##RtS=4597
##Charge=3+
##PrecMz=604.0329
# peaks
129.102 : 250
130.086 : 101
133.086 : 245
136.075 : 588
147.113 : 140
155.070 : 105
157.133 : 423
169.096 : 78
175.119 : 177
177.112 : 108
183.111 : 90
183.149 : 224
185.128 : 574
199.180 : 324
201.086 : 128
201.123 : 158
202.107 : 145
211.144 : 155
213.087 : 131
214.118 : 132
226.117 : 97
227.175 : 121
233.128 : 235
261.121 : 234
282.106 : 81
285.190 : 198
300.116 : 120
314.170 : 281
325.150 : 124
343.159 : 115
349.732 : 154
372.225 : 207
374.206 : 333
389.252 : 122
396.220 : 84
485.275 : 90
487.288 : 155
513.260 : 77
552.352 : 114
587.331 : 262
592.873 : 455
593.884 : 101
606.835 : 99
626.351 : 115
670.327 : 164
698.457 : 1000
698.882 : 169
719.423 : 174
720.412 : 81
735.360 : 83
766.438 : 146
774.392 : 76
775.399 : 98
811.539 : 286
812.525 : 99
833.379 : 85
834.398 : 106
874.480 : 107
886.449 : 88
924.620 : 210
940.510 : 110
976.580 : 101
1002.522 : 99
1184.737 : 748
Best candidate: IAEVGGVPYLLPLVNKK
How sure: confident
Chemical formula: C86H144N20O22; Monoisotopic mass: 1809.0764 Da; Intensity explained: 65%; Backbone bonds with an ion: 8 of 16; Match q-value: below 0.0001; Measured neutral mass: 1809.077 Da; Residues the ladder does not order: I1-A2, V4-V7, P8-Y9, P12-V14, N15-K16
Explained peaks:
* 147.113 = y1 +K
* 389.252 = y3 +NK
* 698.457 = y6 +PLV
* 349.732 = y6++
* 811.539 = y7 +L
* 924.620 = y8 +L
* 1184.737 = y10 +PY
* 592.873 = y10++
* 185.128 = b2 +IA
* 314.170 = b3 +E
* 626.351 = b7
* 129.102 = y1-H2O
* 130.086 = y1-NH3
* 372.225 = y3-NH3
* 157.133 = a2
* 183.149 = internal LP-CO
* 199.180 = internal LL-CO
* 201.086 = internal AE
* 211.144 = internal LP
* 214.118 = internal VN
* 227.175 = internal LL
* 233.128 = internal PY-CO
* 261.121 = internal PY
* 343.159 = internal EVGG
* 374.206 = internal PYL
* 487.288 = internal PYLL
* 552.352 = internal PLVNK
* 136.075 = immonium Y

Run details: Sample origin: Mus musculus. Recorded for this sample: strain: C57BL/6; material: jejunum enterocytes. The digesting enzyme was trypsin. The method of fragmentation was HCD.